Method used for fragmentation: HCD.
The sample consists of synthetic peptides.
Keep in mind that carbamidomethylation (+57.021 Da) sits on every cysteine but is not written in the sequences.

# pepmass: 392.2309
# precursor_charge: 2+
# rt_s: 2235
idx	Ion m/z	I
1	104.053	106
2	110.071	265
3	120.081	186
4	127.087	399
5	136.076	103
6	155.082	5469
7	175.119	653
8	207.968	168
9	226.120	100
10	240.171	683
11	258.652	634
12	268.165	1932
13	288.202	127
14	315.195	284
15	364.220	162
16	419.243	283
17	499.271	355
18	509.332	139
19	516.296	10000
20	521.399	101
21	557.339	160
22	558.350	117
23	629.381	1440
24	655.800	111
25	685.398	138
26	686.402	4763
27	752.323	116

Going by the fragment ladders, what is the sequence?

In neutral form, the 2+ precursor at m/z 392.2309 has a mass of 782.447 Da.

The y-ion series, read from the C-terminus, with a start of 19.018 (water plus a proton):
y1 175.119: +156.101 = R
y2 288.202: +113.083 = L/I
y3 419.243: +131.041 = M
y4 516.296: +97.053 = P
y5 629.381: +113.085 = L/I
y6 686.402: +57.021 = G
The gap from the last y ion to the whole peptide (MH+) is 97.05, which corresponds to P

b ladder as read from the N-terminus, with a proton (1.007) as the base:
b2 155.082: +154.075 = a mass that would fit G + P
b3 268.165: +113.083 = L/I

It matches PGLPMLR, which is 782.447 Da by calculation. Telling L from I takes more than these masses.

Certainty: 0.99
What each peak is:
175.119 → y1
288.202 → y2
419.243 → y3
516.296 → y4
258.652 → y4++
629.381 → y5
315.195 → y5++
686.402 → y6
155.082 → b2
268.165 → b3
499.271 → y4-NH3
127.087 → a2
240.171 → a3
104.053 → immonium M